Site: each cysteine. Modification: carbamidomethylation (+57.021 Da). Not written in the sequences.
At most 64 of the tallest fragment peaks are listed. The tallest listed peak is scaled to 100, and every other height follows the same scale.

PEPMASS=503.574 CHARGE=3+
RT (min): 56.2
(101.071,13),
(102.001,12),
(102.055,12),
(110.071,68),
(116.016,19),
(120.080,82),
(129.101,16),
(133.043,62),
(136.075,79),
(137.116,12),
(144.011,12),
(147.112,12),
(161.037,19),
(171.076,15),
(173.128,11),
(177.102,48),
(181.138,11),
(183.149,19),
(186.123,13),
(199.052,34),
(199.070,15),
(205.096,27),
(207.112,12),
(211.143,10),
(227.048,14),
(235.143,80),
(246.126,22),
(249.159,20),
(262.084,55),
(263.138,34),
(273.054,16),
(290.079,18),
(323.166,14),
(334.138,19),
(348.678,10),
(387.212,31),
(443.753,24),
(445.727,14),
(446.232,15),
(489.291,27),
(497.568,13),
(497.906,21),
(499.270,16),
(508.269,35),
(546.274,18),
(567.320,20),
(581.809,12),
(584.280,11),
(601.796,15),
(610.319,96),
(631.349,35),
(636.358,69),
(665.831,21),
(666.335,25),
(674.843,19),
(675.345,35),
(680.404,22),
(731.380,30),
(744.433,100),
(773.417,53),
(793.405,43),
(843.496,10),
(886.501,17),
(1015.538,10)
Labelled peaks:
* 147.112 = y(1)
* 489.291 = y(3)
* 636.358 = y(4)
* 773.417 = y(5)
* 387.212 = y(5) 2+
* 886.501 = y(6)
* 443.753 = y(6) 2+
* 1015.538 = y(7)
* 581.809 = y(8) 2+
* 610.319 = y(9) 2+
* 674.843 = y(10) 2+
* 290.079 = b(2)
* 129.101 = y(1)-H2O
* 499.270 = y(7)-H2O 2+
* 665.831 = y(10)-H2O 2+
* 133.043 = a(1)
* 262.084 = a(2)
* 497.568 = precursor-H2O 3+
* 177.102 = GF-CO internal
* 205.096 = GF internal
* 334.138 = EGF internal
* 102.055 = immonium E
* 110.071 = immonium H
* 120.080 = immonium F
* 497.906 = precursor-H2O 3+ 13C
* 666.335 = y(10)-H2O 2+ 13C
Ranked matches:
- CEGFELHFWRK (99%)
Formula: C70H97N19O17S
Calculated mass: 1507.7031 Da
Share of listed intensity explained: 49%
Cleavages seen: 9 of 10
Protein match: Testin (TES, Q9UGI8)
Position in protein: 29-39
Measured neutral mass: 1507.700 Da
Residues whose order the peaks leave open: W9-R10

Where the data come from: Species: Homo sapiens. Experimental condition: extract: whole proteome; method: triplex SILAC (light/medium/heavy), basic reversed-phase fractionation, Q Exactive; silac mix: light lenalidomide 1 uM, medium lenalidomide 10 uM, heavy DMSO; fraction: 16. The protein sample was treated with trypsin for digestion. The technique used to fragment the peptides was HCD.